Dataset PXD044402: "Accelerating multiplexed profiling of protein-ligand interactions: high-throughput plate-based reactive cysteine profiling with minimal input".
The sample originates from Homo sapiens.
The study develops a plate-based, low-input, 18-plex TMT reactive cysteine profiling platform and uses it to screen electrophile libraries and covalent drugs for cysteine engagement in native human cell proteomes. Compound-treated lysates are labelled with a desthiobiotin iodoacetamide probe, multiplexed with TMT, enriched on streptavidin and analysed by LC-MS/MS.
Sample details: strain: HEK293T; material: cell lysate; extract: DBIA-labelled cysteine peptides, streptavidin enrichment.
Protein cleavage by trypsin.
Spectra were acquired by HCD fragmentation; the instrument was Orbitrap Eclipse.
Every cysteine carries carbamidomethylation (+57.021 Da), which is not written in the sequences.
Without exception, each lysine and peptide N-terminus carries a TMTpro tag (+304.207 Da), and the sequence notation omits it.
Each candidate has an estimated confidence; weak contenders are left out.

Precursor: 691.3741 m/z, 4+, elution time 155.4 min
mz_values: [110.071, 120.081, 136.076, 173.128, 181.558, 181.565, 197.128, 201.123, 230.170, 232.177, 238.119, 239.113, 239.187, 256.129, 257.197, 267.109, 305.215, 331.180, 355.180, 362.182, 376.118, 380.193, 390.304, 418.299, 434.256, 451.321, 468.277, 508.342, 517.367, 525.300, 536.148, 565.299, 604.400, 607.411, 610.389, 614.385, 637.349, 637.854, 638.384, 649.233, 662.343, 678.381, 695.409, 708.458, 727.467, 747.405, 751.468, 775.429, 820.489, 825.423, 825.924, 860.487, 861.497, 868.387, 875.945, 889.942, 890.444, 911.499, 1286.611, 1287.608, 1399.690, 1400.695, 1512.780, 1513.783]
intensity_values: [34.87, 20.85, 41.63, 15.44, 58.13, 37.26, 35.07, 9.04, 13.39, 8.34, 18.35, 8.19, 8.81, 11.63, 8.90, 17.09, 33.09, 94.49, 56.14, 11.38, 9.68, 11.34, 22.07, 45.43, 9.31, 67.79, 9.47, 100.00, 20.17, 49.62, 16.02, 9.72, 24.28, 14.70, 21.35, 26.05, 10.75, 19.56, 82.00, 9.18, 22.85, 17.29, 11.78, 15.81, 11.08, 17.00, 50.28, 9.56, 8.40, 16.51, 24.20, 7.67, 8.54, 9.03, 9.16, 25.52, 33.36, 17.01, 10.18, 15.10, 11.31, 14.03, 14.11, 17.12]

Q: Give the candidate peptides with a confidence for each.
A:
1. YGIICMEDLIHEIYTVGK	99%

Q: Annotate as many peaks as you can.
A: 110.071 (imm(H)); 136.076 (imm(Y)); 305.215 (cleaved tag); 362.182 (int. IHE-H2O); 376.118 (int. MED); 380.193 (int. IHE); 451.321 (y1); 468.277 (b1); 508.342 (y2); 525.300 (b2); 536.148 (int. CMED); 607.411 (y3); 610.389 (a3); 638.384 (b3); 708.458 (y4); 751.468 (b4); 825.423 (b11++); 825.924 (b11++ isotope); 889.942 (b12++); 890.444 (b12++ isotope); 911.499 (b5); 1286.611 (b8); 1287.608 (b8 isotope); 1399.690 (b9); 1400.695 (b9 isotope); 1512.780 (b10); 1513.783 (b10 isotope)

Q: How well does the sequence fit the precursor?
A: Theoretical m/z 691.3743; mass error -0.3 ppm.

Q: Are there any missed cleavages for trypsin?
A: There are none.